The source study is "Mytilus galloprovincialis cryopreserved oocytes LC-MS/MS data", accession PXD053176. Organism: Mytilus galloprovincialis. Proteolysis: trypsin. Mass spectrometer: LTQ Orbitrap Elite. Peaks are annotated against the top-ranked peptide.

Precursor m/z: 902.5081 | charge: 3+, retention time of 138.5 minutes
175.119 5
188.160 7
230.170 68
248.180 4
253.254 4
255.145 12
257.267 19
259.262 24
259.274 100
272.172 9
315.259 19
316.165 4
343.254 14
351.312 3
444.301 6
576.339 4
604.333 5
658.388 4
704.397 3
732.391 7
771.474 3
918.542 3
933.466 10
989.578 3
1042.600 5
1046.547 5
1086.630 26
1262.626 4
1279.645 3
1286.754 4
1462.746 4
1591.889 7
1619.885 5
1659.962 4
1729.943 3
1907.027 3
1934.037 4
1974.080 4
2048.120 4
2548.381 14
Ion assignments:
175.119 → y1
272.172 → y2
658.388 → y6
771.474 → y7
918.542 → y8
989.578 → y9
1086.630 → y10
1659.962 → y13
343.254 → b1
444.301 → b2
604.333 → b3
732.391 → b4
933.466 → b7
1046.547 → b8
1262.626 → b10
1619.885 → b11
2048.120 → b15
255.145 → y2-NH3
315.259 → a1
576.339 → a3
704.397 → a4
1591.889 → a11
316.165 → internal PAF
230.170 → intact tag
Peptide call: [+229.1629]-ITC[+57.0215]QSGGISEK[+229.1629]PAFLATLTPR
Estimated confidence: confident
Formula: C114[13C]8H203N29[15N]2O35S